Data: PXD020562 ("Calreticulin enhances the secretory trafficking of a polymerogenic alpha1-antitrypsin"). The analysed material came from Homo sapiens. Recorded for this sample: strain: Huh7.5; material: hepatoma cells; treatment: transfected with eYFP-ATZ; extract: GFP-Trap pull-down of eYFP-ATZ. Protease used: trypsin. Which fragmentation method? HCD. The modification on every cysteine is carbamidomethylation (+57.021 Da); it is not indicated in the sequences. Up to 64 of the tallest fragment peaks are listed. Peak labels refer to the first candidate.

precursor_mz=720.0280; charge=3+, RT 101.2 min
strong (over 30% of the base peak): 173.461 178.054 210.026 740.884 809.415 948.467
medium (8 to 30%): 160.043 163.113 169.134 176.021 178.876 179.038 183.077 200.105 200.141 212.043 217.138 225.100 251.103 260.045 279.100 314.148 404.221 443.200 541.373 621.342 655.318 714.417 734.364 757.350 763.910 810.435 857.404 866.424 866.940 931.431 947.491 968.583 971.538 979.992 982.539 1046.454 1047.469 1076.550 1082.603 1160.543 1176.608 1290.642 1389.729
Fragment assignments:
809.415,y14++
948.467,y8
1290.642,y11
183.077,b2-NH3
931.431,y8-NH3
1076.550,y9
866.424,y15++
200.105,b2
314.148,b3
443.200,PMVD internal
1389.729,y12
979.992,y17++
734.364,y6
Peptide call: AQNLNPMVDVKVDTEDIEK
ID confidence: confident, 99%
Lower-ranked matches: -
Mods: none
Bond coverage: 9 of 18
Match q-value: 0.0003
Protein match: SUMO-activating enzyme subunit 1 (SAE1, Q9UBE0)
Protein positions: 99-117
Protein's organism: Homo sapiens
Precursor neutral mass: 2157.062 Da